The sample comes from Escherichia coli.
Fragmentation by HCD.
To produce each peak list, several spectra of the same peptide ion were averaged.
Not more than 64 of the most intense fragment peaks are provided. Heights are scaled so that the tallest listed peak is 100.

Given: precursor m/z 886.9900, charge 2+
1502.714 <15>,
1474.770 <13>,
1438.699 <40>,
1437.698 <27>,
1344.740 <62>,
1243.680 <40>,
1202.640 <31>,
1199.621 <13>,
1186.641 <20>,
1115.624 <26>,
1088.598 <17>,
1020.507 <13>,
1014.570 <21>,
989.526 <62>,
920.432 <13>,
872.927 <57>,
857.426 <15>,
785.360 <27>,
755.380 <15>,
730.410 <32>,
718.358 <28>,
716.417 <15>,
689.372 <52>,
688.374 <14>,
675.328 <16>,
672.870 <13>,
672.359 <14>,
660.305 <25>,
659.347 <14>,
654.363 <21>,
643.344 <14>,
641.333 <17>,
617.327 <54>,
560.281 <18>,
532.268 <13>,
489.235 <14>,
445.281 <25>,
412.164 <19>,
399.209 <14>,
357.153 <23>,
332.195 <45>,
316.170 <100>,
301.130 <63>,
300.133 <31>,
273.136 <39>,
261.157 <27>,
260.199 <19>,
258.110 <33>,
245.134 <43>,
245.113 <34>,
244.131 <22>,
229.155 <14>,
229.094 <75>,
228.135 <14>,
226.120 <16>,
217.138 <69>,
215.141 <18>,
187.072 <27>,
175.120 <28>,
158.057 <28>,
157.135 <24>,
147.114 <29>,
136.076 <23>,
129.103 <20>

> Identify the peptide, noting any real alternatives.
MIAITGATGQLGHYVIK, probability 0.99

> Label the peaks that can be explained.
147.114 y1 +K, 260.199 y2 +I, 716.417 y6, 1014.570 y9 +GQL, 1115.624 y10 +T, 1186.641 y11 +A, 1243.680 y12 +G, 1344.740 y13 +T, 672.870 y13++, 245.134 b2 +MI, 316.170 b3 +A, 129.103 y1-H2O, 617.327 b13-H2O++, 217.138 a2, 136.076 Y immonium

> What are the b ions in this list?
b2 and b3.

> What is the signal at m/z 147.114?
m/z 147.114, ion y1, the last residue (K), charge 1+.

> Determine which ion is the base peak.
m/z 316.170 = b3; the first 3 residues (MIA), charge 1+.

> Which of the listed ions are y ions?
y1, y2, y6, y9, y10, y11, y12 and y13.